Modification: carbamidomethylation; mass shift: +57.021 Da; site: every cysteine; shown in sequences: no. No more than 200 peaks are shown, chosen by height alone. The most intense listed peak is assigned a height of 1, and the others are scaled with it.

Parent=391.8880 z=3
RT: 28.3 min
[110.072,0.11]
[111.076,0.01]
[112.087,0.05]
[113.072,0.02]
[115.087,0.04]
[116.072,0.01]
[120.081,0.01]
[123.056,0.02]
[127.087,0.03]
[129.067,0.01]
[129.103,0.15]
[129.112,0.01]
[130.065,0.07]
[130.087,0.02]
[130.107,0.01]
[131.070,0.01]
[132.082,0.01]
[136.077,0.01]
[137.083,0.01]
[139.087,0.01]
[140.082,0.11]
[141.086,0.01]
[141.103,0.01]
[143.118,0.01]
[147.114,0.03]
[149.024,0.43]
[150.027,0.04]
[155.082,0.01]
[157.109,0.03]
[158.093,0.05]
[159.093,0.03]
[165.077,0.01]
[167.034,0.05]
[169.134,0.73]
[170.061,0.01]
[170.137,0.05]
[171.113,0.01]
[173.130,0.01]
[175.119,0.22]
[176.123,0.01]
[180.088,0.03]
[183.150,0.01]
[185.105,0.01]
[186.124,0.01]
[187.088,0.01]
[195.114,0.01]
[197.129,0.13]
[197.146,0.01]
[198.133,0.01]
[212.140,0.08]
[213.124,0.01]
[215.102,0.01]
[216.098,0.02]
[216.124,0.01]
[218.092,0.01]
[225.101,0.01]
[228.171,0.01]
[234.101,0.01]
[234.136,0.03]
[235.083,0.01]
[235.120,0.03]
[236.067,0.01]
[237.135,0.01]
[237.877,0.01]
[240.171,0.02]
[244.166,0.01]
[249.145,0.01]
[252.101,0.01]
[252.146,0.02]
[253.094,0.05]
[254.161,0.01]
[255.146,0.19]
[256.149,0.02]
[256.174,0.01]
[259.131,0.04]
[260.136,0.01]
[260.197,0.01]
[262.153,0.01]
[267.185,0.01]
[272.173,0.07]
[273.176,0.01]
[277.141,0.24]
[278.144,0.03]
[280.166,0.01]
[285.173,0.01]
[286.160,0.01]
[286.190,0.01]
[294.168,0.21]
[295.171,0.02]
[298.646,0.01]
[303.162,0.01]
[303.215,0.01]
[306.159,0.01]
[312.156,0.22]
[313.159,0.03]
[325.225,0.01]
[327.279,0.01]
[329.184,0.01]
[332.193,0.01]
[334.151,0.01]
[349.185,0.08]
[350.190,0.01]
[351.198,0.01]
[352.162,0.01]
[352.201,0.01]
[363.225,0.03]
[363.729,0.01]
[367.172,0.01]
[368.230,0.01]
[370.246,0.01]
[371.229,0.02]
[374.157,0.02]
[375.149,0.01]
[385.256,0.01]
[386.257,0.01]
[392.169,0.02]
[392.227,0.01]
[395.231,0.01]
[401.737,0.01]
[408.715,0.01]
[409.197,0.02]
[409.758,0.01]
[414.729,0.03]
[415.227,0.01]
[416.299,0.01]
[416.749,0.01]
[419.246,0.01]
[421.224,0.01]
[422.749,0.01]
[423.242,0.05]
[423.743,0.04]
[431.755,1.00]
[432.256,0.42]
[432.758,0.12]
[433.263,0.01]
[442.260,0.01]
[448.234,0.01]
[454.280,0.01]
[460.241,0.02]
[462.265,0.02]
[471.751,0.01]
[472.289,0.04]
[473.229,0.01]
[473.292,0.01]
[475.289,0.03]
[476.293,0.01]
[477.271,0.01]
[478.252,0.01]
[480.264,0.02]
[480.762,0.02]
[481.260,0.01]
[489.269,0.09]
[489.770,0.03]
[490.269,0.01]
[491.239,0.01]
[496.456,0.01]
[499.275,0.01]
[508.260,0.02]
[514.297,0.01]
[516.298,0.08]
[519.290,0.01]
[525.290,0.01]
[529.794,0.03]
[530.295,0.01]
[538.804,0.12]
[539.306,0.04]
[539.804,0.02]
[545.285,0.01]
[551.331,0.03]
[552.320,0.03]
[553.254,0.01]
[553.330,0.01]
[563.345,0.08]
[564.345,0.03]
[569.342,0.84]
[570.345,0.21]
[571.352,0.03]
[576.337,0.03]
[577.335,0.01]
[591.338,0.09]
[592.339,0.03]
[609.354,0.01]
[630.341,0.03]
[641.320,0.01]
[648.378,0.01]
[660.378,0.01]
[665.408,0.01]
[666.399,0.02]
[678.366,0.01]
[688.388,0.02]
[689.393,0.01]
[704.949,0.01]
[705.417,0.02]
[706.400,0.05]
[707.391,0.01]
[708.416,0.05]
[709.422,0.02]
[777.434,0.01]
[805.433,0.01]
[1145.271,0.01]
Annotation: 110.072 = imm. H | 111.076 = imm. H isotope | 112.087 = imm. R-NH3 | 157.109 = y1-H2O | 158.093 = y1-NH3 | 169.134 = a2 | 170.137 = a2 isotope | 175.119 = y1 | 176.123 = y1 isotope | 197.129 = b2 | 198.133 = b2 isotope | 215.102 = internal VD | 225.101 = internal DH-CO | 253.094 = internal DH | 254.161 = y2-H2O | 255.146 = y2-NH3 | 256.149 = y2-NH3 isotope | 272.173 = y2 | 273.176 = y2 isotope | 285.173 = y5^2+ | 294.168 = internal HR | 295.171 = internal HR isotope | 303.162 = b5^2+ | 312.156 = b3 | 313.159 = b3 isotope | 352.162 = internal VDH | 363.225 = y6^2+ | 363.729 = y6^2+ isotope | 368.230 = y3-NH3 | 385.256 = y3 | 395.231 = internal PSLP | 409.197 = internal DHR | 422.749 = y7-H2O^2+ | 423.242 = y7-NH3^2+ | 423.743 = y7-NH3^2+ isotope | 431.755 = y7^2+ | 432.256 = y7^2+ isotope | 432.758 = y7^2+ 2nd isotope | 433.263 = y7^2+ 3rd isotope | 454.280 = y4-H2O | 472.289 = y4 | 473.292 = y4 isotope | 478.252 = internal HRPS | 480.264 = y8-H2O^2+ | 489.269 = y8^2+ | 489.770 = y8^2+ isotope | 490.269 = y8^2+ 2nd isotope | 508.260 = internal VDHR | 529.794 = y9-H2O^2+ | 530.295 = y9-H2O^2+ isotope | 538.804 = y9^2+ | 539.306 = y9^2+ isotope | 539.804 = y9^2+ 2nd isotope | 551.331 = y5-H2O | 552.320 = y5-NH3 | 569.342 = y5 | 570.345 = y5 isotope | 571.352 = y5 2nd isotope | 708.416 = y6-NH3 | 709.422 = y6-NH3 isotope
Top candidate: PVDHRPSLPR - 99%
Molecular formula: C51H84N18O14 | Calculated mass: 1172.6414 Da | Matched intensity: 66% | Protein match: 6-phosphofructo-2-kinase/fructose-2,6-bisphosphatase 3 (PFKFB3, Q16875) | Precursor neutral mass: 1172.642 Da

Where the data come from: Species: Homo sapiens. The technique used to fragment the peptides was HCD.